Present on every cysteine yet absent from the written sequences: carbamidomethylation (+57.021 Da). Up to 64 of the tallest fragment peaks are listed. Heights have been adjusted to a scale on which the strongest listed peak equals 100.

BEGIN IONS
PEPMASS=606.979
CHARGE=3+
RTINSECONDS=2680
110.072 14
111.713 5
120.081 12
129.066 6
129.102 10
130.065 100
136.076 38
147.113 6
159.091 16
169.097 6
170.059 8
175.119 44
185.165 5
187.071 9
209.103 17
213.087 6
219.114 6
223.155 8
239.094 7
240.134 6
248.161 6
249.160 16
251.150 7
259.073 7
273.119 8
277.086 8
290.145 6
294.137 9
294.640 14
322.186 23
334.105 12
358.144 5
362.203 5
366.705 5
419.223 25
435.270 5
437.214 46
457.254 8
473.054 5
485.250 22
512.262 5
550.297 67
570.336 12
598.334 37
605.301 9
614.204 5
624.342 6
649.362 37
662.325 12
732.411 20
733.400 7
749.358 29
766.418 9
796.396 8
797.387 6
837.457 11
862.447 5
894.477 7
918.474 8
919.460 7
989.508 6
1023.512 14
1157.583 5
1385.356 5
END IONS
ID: YIAHLPAAGEM(ox)VLFDR 99%
Modifications: oxidation on M11 | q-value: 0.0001 | Observed mass: 1817.915 Da
Peak annotations: y1 = 175.119, y2 = 290.145, y3 = 437.214, y3²⁺ = 219.114, y4 = 550.297, y5 = 649.362, y6 = 796.396, b4 = 485.250, b5 = 598.334, b7 = 766.418, b8 = 837.457, b9 = 894.477, b10 = 1023.512, b10²⁺ = 512.262, y2-NH3 = 273.119, y9-CH4SO = 989.508, y11-CH4SO = 1157.583, a2 = 249.160, a4 = 457.254, a5 = 570.336, int AG = 129.066, int PA = 169.097, int GE = 187.071, int AH = 209.103, int HL-CO = 223.155, int PAA = 240.134, int HL = 251.150, int EM(ox)-H2O = 259.073, int EM(ox) = 277.086, int IAH = 322.186, int GEM(ox) = 334.105, int IAHL = 435.270, imm H = 110.072, imm F = 120.081, imm Y = 136.076

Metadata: Peptides were produced with trypsin as the protease. Spectra were acquired by HCD fragmentation; the instrument was Q Exactive.